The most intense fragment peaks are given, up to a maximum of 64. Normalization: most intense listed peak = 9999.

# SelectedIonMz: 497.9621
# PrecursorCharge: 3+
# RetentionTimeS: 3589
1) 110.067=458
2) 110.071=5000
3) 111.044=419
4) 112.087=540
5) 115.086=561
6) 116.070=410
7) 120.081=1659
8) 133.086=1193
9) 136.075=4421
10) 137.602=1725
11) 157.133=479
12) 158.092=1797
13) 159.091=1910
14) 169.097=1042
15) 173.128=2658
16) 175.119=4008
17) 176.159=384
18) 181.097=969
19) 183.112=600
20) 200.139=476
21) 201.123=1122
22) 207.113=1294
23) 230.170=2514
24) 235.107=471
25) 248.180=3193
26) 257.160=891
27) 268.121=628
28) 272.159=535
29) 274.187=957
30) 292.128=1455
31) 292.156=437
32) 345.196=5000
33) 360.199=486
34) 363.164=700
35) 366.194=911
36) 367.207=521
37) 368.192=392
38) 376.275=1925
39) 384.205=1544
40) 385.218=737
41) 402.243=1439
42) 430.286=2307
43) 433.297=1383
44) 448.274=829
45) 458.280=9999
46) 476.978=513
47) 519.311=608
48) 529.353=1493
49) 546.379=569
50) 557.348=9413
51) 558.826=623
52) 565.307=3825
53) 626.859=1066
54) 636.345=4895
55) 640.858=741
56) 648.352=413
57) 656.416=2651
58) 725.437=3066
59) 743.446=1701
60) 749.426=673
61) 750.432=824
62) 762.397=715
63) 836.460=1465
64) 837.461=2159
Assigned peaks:
m/z 175.119: y1 +R
m/z 274.187: y2 +V
m/z 402.243: y3 +Q
m/z 565.307: y4 +Y
m/z 636.345: y5 +A
m/z 749.426: y6 +L
m/z 836.460: y7 +S
m/z 345.196: b1 +(tmt)-D
m/z 458.280: b2 +L
m/z 557.348: b3 +V
m/z 656.416: b4 +V
m/z 743.446: b5 +S
m/z 158.092: y1-NH3
m/z 257.160: y2-NH3
m/z 385.218: y3-NH3
m/z 725.437: b5-H2O
m/z 430.286: a2
m/z 529.353: a3
m/z 173.128: int(SL-CO)
m/z 183.112: int(SL-H2O)
m/z 201.123: int(SL)
m/z 207.113: int(AY-CO)
m/z 235.107: int(AY)
m/z 272.159: int(SLA)
m/z 292.128: int(YQ)
m/z 363.164: int(AYQ)
m/z 112.087: imm R-NH3
m/z 136.075: imm Y
m/z 230.170: whole tag
Plausible peptides:
1) (tmt)-DLVVSLAYQVR | high, 99%
Modifications: a TMT 6/10/11-plex tag on the N-terminus | Chemical formula: C65[13C]4H115N16[15N]O19 | Intensity explained: 66% | Backbone bonds with an ion: 10 of 10 | Precursor neutral mass: 1490.864 Da | Residues the ladder does not order: none

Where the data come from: Digested with trypsin.